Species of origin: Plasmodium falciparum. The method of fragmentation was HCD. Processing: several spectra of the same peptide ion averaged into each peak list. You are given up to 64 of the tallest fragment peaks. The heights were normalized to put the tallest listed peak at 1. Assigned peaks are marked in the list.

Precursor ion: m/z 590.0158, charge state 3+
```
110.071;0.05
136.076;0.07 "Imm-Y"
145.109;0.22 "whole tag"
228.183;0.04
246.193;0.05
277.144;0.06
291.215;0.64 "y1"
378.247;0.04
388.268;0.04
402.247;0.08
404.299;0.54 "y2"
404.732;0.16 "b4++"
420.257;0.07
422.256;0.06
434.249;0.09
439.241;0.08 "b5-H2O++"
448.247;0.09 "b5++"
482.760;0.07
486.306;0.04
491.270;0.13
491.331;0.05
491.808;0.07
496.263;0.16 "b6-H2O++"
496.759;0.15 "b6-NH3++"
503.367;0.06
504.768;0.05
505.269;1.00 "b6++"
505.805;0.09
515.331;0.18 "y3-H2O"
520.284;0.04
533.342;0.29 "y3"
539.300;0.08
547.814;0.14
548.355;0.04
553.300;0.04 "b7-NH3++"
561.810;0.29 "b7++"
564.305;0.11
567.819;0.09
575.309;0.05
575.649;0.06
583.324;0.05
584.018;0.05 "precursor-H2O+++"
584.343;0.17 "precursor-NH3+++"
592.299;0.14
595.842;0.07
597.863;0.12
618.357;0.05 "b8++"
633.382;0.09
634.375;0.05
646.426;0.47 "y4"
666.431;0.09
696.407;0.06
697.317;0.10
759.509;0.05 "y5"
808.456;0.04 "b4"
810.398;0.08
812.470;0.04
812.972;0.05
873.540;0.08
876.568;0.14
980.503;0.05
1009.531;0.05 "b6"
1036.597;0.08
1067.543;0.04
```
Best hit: (itraq4)-NK(itraq4)YNSNILELK(itraq4)
Match confidence: high, 99%
Mods: an iTRAQ 4-plex tag on the N-terminus, an iTRAQ 4-plex tag on K2 and an iTRAQ 4-plex tag on K11
Backbone bonds with an ion: 7 of 10
Order not fixed by the main ion series: N1-N4